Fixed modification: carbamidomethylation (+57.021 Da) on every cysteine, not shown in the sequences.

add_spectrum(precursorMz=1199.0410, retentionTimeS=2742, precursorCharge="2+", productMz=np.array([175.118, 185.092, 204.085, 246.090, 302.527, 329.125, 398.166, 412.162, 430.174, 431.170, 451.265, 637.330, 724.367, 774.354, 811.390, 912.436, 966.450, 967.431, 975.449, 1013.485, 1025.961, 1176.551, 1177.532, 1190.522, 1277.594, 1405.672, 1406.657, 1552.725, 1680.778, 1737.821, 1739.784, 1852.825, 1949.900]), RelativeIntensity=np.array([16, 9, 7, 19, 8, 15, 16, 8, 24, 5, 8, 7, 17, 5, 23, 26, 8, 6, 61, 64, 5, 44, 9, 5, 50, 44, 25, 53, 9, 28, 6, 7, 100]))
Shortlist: {"MNTTPDGQFQTYTTSSGEYIR": "99%"}
Mods: none
Precursor mass error: +3.5 ppm
Intensity explained: 88%
Bonds covered: 17 of 20
Protein's organism: Frankia alni
Fragment matches:
175.118,y1
451.265,y3
637.330,y5
724.367,y6
811.390,y7
912.436,y8
1013.485,y9
1176.551,y10
1277.594,y11
1405.672,y12
1552.725,y13
1680.778,y14
1737.821,y15
1852.825,y16
1949.900,y17
975.449,y17^2
1025.961,y18^2
246.090,b2
966.450,y17-H2O^2
329.125,b3-H2O
430.174,b4-H2O
1190.522,precursor-NH3^2
398.166,internal PDGQ

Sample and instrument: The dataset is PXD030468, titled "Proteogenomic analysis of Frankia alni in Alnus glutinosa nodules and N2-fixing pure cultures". Species sampled: Frankia alni. The sample: strain: ACN14a. Digestion of the proteins employed trypsin. Mass spectrometer used: Q Exactive HF.